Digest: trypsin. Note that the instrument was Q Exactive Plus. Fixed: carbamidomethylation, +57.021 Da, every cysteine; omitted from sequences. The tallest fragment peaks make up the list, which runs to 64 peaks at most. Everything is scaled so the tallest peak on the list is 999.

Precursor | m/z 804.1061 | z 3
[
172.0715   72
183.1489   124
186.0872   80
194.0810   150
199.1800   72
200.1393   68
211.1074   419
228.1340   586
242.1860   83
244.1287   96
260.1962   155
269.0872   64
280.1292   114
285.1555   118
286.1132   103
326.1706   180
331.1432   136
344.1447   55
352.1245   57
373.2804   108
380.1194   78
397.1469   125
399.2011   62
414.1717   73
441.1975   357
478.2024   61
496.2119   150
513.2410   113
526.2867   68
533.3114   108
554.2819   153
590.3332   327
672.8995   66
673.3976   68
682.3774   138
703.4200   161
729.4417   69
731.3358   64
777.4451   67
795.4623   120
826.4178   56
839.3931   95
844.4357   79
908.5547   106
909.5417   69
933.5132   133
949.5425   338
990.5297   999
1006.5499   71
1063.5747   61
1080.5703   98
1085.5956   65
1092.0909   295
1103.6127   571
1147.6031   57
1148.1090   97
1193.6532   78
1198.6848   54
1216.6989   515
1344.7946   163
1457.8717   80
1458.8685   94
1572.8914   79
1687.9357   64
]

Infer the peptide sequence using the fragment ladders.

Given a precursor m/z of 804.1061 and a charge of 3+, the neutral mass equals 2409.296 Da.

y ions in order from the C-terminus, measured from water plus a proton (19.018):
y2 260.1962: +241.1784 = possibly K + L/I
y3 373.2804: +113.0842 = L/I
y4 533.3114: +160.0310 = C(+57.02)
y5 590.3332: +57.0218 = G
y6 703.4200: +113.0868 = L/I
y8 933.5132: +230.0932 = possibly E + T, or M + V
y9 990.5297: +57.0165 = G
y10 1103.6127: +113.0830 = L/I
y11 1216.6989: +113.0862 = L/I
y12 1344.7946: +128.0957 = K
y13 1457.8717: +113.0771 = L/I
y14 1572.8914: +115.0197 = D
y15 1687.9357: +115.0443 = D
How far from the last y ion to MH+? 722.37 = an unresolved gap

b ladder as read from the N-terminus, with a proton (1.007) as the base:
b2 228.1340: +227.1267 = possibly A + R, or L/I + N, or Q + V
b3 285.1555: +57.0215 = G
b4 399.2011: +114.0456 = N
b5 513.2410: +114.0399 = N

b 513.2410 plus y 1687.9357 differs from the neutral mass plus two protons by 210.13 = possibly L/I + P

Reading, N- to C-terminus: (227.1267 Da)GNN(210.13 Da)DDLKLLG(230.0932 Da)LGCL(241.1784 Da) (unresolved stretches are given as masses). Leu and Ile weigh the same, so both are written L.

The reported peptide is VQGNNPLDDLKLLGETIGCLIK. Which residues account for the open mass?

The gap of 227.1267 is VQ, calculated 227.127.
The gap of 210.13 is PL, calculated 210.137.
The gap of 230.0932 is ET, calculated 230.090.
The gap of 241.1784 is IK, calculated 241.179.
Total: 2409.294 Da calculated, 2409.296 Da from the precursor.

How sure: 0.99
Assigned peaks: y2 = 260.1962, y3 = 373.2804, y4 = 533.3114, y5 = 590.3332, y6 = 703.4200, y8 = 933.5132, y9 = 990.5297, y10 = 1103.6127, y11 = 1216.6989, y12 = 1344.7946, y12²⁺ = 672.8995, y13 = 1457.8717, y13²⁺ = 729.4417, y14 = 1572.8914, y15 = 1687.9357, y17²⁺ = 949.5425, y18²⁺ = 1006.5499, y19²⁺ = 1063.5747, y20²⁺ = 1092.0909, b2 = 228.1340, b3 = 285.1555, b4 = 399.2011, b5 = 513.2410, y2-H2O = 242.1860, y10-H2O = 1085.5956, y11-H2O = 1198.6848, y21-NH3²⁺ = 1147.6031, b2-NH3 = 211.1074, b5-NH3 = 496.2119, a2 = 200.1393, internal GN = 172.0715, internal QG = 186.0872, internal GNN = 286.1132, internal PLD = 326.1706, internal IGC = 331.1432, internal LDD = 344.1447, internal QGNN = 414.1717, internal PLDD = 441.1975, internal PLDDL = 554.2819, internal PLDDLK = 682.3774, y12²⁺ 13C = 673.3976, y21-NH3²⁺ 13C = 1148.1090, y13 13C = 1458.8685